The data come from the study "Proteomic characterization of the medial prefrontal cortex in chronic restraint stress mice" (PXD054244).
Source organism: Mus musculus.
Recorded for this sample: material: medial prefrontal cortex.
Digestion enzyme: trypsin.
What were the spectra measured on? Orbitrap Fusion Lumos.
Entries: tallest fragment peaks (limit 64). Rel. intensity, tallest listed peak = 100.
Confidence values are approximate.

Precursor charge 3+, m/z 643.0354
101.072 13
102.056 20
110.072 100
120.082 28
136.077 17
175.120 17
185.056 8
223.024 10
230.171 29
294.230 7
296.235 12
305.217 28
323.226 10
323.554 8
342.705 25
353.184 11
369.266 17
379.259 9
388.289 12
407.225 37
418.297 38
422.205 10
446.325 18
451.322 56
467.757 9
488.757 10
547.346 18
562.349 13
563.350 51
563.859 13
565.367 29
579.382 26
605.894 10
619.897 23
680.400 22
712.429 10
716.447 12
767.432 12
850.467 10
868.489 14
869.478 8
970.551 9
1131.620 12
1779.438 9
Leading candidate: (tmtpro)-LFDSTTLEHQK(tmtpro) (secure)
Mods: a TMTpro tag on the N-terminus and a TMTpro tag on K11
Calculated mass: 1926.0708 Da
Precursor mass error: +7.0 ppm
Cleavages seen: 8 of 10
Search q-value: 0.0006
Taxon: Mus musculus
Measured neutral mass: 1926.084 Da
Residues whose order the peaks leave open: T6-E8
Fragment ions: imm(Q) (101.07); imm(E) (102.06); imm(H) (110.07); imm(F) (120.08); intact tag (305.22); b1 (418.30); y1 (451.32); b2-H2O (547.35); y2-NH3 (562.35); b2 (565.37); y2 (579.38); b3 (680.40); y3 (716.45); b4 (767.43); b5-H2O (850.47); b5 (868.49)